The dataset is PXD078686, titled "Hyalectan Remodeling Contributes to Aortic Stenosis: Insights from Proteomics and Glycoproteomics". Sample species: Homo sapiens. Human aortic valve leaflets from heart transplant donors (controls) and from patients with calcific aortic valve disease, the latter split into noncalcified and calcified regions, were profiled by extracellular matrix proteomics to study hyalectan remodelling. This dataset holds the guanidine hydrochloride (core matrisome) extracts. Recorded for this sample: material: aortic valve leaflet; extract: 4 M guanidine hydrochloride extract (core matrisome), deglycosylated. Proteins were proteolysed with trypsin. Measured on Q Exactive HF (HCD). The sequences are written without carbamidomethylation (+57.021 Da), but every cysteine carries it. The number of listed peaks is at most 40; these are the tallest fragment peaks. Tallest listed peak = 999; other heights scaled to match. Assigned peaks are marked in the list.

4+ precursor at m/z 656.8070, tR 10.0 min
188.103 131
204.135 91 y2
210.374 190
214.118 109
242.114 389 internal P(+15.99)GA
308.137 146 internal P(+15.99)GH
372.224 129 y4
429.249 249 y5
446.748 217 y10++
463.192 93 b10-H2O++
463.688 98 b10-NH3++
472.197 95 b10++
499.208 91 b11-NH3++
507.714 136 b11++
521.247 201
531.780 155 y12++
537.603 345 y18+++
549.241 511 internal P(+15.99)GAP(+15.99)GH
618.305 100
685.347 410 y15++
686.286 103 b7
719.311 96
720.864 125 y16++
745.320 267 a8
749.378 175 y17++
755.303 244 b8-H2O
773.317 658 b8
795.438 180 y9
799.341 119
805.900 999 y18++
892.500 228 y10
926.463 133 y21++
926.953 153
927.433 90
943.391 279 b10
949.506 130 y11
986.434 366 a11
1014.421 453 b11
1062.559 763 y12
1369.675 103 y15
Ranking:
- GDRGENGSP(+15.99)GAP(+15.99)GAP(+15.99)GHP(+15.99)GPP(+15.99)GPVGPAGK	likely
Observed mass: 2623.199 Da